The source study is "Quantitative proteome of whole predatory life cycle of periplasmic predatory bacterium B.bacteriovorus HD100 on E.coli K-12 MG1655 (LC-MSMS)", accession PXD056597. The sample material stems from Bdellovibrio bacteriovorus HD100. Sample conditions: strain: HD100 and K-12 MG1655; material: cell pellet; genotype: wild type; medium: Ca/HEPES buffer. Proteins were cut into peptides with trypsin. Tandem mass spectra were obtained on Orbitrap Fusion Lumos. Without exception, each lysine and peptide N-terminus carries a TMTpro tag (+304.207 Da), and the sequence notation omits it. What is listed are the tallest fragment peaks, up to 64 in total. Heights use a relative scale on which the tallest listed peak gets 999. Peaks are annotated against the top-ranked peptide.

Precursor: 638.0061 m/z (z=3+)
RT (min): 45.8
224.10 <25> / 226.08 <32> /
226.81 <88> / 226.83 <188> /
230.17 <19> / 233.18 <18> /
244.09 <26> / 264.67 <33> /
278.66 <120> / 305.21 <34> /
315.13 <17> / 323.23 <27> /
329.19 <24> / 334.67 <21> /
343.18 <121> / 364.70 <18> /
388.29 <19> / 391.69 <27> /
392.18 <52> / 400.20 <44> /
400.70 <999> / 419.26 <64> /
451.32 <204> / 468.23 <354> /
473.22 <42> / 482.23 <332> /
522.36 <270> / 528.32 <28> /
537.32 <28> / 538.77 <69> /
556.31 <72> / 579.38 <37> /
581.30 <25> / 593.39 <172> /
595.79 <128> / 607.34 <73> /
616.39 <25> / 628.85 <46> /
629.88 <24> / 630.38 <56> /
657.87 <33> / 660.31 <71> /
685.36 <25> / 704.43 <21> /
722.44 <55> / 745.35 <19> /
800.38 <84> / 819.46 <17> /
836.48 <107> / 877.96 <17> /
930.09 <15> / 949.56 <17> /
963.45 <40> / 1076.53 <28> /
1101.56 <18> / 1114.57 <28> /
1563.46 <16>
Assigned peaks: {"y1": 451.32, "y2": 522.36, "y3": 593.39, "y4": 722.44, "y5": 836.48, "y6": 949.56, "b1": 419.26, "b2": 556.31, "b2 2+": 278.66, "b3": 685.36, "b3 2+": 343.18, "b4": 800.38, "b4 2+": 400.70, "b5": 963.45, "b5 2+": 482.23, "b6": 1076.53, "b6 2+": 538.77, "b7 2+": 595.79, "b8 2+": 660.31, "y4-H2O": 704.43, "y5-NH3": 819.46, "b3-NH3 2+": 334.67, "b4-H2O 2+": 391.69, "b4-NH3 2+": 392.18, "b5-H2O 2+": 473.22, "a2": 528.32, "internal-NE-H2O": 226.08, "internal-NE": 244.09, "internal-NEA": 315.13, "whole tag": 305.21}
Likeliest peptide: NHEDYLNEAAK, probability 0.99
Modified residues: only the fixed ones; Elemental formula: C71[13C]14H132N18[15N]4O27; Mass error: -1.0 ppm; Intensity explained: 71%; Cleavages seen: 10 of 10; Source protein: TolA protein (Bd0676, Q6MQ11); Position in protein: 234-244; Species: Bdellovibrio bacteriovorus; Observed mass: 1910.996 Da; Order not shown by the fragments: none